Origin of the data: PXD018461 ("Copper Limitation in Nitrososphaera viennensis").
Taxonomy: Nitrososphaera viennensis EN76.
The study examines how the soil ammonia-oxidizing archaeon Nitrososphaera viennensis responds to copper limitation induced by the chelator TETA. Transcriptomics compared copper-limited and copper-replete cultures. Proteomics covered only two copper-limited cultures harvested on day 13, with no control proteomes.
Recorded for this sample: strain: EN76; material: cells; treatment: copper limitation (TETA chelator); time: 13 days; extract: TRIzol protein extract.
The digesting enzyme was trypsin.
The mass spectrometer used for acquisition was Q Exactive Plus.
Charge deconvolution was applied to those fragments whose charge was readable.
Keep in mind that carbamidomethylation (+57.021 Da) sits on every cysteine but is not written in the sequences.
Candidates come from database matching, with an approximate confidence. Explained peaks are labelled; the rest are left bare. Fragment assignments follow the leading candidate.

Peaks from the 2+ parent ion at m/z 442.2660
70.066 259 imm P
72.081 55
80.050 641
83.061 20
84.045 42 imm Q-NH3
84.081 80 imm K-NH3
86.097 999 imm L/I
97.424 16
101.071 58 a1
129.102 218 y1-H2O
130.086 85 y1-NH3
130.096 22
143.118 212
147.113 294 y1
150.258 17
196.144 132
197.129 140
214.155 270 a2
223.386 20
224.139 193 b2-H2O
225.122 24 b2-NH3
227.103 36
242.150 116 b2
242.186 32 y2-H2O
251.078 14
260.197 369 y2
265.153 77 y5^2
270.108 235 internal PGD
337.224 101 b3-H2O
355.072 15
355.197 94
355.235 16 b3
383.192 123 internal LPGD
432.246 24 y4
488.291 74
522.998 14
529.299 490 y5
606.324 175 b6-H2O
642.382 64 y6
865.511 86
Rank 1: QLLPGDIK, probability 0.99
Formula: C40H70N10O12
Error: -0.0 ppm
Explained intensity: 73%
Backbone bonds with an ion: 5 of 7
Source protein: Serine hydroxymethyltransferase (glyA, A0A060HMT8)
Protein positions: 370-377
Species: Nitrososphaera viennensis
Observed mass: 882.517 Da